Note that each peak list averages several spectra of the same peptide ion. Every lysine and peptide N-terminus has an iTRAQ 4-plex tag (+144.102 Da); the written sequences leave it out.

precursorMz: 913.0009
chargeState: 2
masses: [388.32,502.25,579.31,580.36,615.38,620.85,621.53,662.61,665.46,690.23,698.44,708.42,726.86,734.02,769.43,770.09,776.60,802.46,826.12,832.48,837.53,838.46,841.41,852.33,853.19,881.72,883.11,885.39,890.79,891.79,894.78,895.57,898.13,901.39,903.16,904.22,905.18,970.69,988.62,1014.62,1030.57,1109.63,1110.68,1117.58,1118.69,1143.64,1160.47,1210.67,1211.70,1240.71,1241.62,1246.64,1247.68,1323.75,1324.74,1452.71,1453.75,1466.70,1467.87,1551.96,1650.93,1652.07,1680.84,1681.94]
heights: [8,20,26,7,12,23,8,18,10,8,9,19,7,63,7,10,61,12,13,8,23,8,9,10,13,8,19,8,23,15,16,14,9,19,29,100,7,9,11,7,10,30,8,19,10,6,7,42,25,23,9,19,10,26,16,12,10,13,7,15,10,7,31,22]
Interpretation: EVELTKEESGFLR (confidence 99%)
Modifications: only the fixed ones; Molecular formula: C75[13C]6H133N19[15N]2O26; Explained intensity: 56%; Protein: Large ribosomal subunit protein uL6c (RPL6, O23049); Location: 82-94; Order not fixed by the main ion series: S9-F11
Annotation: 502.25 = b3, 579.31 = y5, 580.36 = y5+i, 615.38 = b4, 662.61 = y10(2+), 698.44 = b5-H2O, 708.42 = y6, 726.86 = y11(2+), 769.43 = b11(2+), 776.60 = y12(2+), 826.12 = b12(2+), 837.53 = y7, 838.46 = y7+i, 904.22 = p-H2O(2+), 970.69 = b6-H2O, 988.62 = b6, 1109.63 = y8, 1110.68 = y8+i, 1117.58 = b7, 1118.69 = b7+i, 1210.67 = y9, 1211.70 = y9+i, 1246.64 = b8, 1247.68 = b8+i, 1323.75 = y10, 1324.74 = y10+i, 1452.71 = y11, 1453.75 = y11+i, 1551.96 = y12, 1650.93 = b12, 1652.07 = b12+i

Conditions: The analysed material came from Arabidopsis thaliana. Fragmentation method: CID. Fragment masses are of low resolution, good to about 0.5 m/z.